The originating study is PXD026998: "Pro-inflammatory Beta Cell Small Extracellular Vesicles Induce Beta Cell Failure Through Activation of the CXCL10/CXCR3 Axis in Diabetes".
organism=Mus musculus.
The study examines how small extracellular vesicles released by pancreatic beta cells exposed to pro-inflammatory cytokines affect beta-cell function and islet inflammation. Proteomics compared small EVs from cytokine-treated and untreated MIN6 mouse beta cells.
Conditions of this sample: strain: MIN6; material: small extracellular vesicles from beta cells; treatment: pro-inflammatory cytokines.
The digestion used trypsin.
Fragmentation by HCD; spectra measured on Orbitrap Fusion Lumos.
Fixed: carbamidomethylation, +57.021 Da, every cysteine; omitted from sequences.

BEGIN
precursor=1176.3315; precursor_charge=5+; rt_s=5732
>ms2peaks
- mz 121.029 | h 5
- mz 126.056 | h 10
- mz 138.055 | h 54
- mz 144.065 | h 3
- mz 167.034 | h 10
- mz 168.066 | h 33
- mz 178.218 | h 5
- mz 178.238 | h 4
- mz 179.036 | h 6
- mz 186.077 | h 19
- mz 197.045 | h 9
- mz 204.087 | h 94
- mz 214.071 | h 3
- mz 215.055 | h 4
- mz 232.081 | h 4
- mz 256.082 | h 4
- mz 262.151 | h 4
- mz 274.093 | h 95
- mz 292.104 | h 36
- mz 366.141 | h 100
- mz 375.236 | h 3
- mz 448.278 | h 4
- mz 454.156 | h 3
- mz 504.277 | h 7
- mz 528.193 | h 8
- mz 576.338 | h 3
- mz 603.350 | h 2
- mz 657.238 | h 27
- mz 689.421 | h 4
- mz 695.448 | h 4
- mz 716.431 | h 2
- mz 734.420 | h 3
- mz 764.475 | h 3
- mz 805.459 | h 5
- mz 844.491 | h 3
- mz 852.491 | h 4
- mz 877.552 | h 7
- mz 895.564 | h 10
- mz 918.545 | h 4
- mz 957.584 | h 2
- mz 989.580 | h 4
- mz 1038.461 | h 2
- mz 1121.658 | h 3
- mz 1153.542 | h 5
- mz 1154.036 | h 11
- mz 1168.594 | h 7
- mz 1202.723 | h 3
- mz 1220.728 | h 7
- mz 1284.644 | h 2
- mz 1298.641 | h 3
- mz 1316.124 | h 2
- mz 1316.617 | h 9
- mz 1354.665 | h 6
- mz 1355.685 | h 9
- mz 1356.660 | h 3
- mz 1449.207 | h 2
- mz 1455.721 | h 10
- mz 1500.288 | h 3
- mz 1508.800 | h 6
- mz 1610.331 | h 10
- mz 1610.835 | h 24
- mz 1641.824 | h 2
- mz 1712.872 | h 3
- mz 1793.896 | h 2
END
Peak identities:
262.151  y2+ +SR
375.236  y3+ +I
504.277  y4+ +E
603.350  y5+ +V
716.431  y6+ +L
844.491  y7+ +Q
957.584  y8+ +L
734.420  b7+
805.459  b8+ +A
918.545  b9+ +L
989.580  b10+ +A
138.055  oxonium HexNAc fragment
144.065  oxonium HexNAc fragment
168.066  oxonium HexNAc-2H2O
186.077  oxonium HexNAc-H2O
204.087  oxonium HexNAc
274.093  oxonium NeuAc-H2O
292.104  oxonium NeuAc
366.141  oxonium HexHexNAc
528.193  oxonium Hex2HexNAc
657.238  oxonium HexHexNAcNeuAc
1508.800  Y0++
1610.331  Y1++
1610.835  Y1++ M+1
Possible identities:
* VVHAVEVALATFNAESNGSYLQLVEISR with an N-glycan of about 2861 Da, composition not settled (confidence 0.90)
Observed mass: 5876.621 Da